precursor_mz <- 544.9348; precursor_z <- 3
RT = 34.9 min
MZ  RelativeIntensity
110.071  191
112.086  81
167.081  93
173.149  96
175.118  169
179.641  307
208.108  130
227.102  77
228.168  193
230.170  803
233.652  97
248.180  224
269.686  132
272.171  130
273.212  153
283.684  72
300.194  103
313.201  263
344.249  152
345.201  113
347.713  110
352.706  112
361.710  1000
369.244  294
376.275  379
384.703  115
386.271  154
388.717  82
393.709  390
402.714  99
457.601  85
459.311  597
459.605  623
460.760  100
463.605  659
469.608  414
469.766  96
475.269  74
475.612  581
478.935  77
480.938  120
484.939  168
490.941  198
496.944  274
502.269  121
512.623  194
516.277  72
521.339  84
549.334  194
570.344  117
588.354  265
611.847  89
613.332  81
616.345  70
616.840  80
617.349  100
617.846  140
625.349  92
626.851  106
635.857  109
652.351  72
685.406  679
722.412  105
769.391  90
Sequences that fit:
1. (+229.16)-RPM(+15.99)SS(+79.97)PEM(+15.99)K(+229.16)	leaning, 75%
2. (+229.16)-RPM(+15.99)S(+79.97)SPEM(+15.99)K(+229.16)	doubtful, 15%
From protein: Host cell factor 1 (HCFC1, P51610)
Location: 2016-2024
Precursor neutral mass: 1631.783 Da
Fragment annotation, taking the likeliest candidate:
376.275: y1
652.351: y3
386.271: b1
459.311: y2-CH4SO
588.354: y3-CH4SO
685.406: y4-CH4SO
233.652: b2-NH3++
613.332: b3-NH3
393.709: b5-H3PO4++
112.086: Imm-R-NH3
230.170: tag ion

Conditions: Origin (species): Homo sapiens. Conditions of this sample: material: biliary tract cancer cells; strain: KKU-100; time: 15 min; extract: Fe(III)-IMAC phosphopeptide enrichment. Digestion: trypsin. Run on Q Exactive.